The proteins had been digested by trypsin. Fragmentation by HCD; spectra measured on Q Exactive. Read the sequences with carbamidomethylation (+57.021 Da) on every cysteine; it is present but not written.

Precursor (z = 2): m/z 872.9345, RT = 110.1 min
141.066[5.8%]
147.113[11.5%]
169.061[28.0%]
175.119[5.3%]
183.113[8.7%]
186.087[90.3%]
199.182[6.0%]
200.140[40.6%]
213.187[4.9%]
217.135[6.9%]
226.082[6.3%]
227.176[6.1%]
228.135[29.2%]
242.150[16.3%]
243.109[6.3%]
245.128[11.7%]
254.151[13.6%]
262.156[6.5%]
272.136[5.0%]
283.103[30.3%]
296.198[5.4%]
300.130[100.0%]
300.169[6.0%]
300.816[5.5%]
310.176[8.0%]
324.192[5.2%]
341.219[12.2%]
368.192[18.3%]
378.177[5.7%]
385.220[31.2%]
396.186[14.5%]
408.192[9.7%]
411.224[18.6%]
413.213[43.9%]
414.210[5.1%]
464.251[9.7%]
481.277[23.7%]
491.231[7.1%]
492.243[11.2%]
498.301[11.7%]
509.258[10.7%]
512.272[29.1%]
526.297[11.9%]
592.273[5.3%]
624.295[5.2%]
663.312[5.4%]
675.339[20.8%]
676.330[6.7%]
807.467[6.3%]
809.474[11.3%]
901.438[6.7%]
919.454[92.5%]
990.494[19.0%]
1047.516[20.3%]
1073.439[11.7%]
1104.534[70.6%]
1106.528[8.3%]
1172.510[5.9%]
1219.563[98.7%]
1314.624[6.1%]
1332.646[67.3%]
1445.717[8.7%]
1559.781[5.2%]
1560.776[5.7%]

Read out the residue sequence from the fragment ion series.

For precursor m/z 872.9345 and charge 2+: neutral mass 1743.854 Da.

With water plus a proton (19.018) as the starting point, the y ladder from the C-terminus reads:
y1 147.113: +128.095 = K
y2 310.176: +163.063 = Y
y3 411.224: +101.048 = T
y4 512.272: +101.048 = T
y5 675.339: +163.067 = Y
y7 919.454: +244.115 = possibly F + P, or L/I + M (order not shown)
y8 990.494: +71.040 = A
y9 1047.516: +57.022 = G
y10 1104.534: +57.018 = G
y11 1219.563: +115.029 = D
y12 1332.646: +113.083 = L/I
y14 1559.781: +227.135 = possibly A + R, or L/I + N, or Q + V (order not shown)
Beyond the last y ion, up to the whole peptide (MH+): 185.08 = possibly A + N, or G + Q (order not shown)

From a start of one proton (1.007), the b ions read from the N-terminal end:
b2 186.087: +185.080 = possibly A + N, or G + Q (order not shown)
b3 300.130: +114.043 = N
b4 413.213: +113.083 = L/I
b5 526.297: +113.084 = L/I

Combined: [gap 185.080]NLLDGGA[gap 244.115]YTTYK. These steps give only the mass of each gap. Leu and Ile weigh the same, so both are written L.

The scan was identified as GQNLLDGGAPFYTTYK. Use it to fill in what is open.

Gap 185.080 -> GQ (185.080)
Gap 244.115 -> PF (244.121)
Its calculated mass is 1743.847 Da, and the precursor gives 1743.854.

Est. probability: 99%
Fragment matches: b3 (300.130) | y11 (1219.563) | y7 (919.454) | b2 (186.087) | y10 (1104.534) | y12 (1332.646) | b4 (413.213) | int. NL-CO (200.140) | a4 (385.220) | b3-NH3 (283.103) | int. NL (228.135) | y4 (512.272) | b2-NH3 (169.061) | y5 (675.339) | y9 (1047.516) | y8 (990.494) | y3 (411.224) | b4-NH3 (396.186) | int. NLL (341.219) | b5 (526.297) | int. PF (245.128) | a5 (498.301) | y1 (147.113) | int. PFY (408.192) | y2 (310.176) | int. PF-CO (217.135) | y7-H2O (901.438) | int. QN (243.109) | int. LL (227.176) | int. LL-CO (199.182) | y14 iso1 (1560.776) | b6-NH3 (624.295) | y14 (1559.781) | a3 (272.136)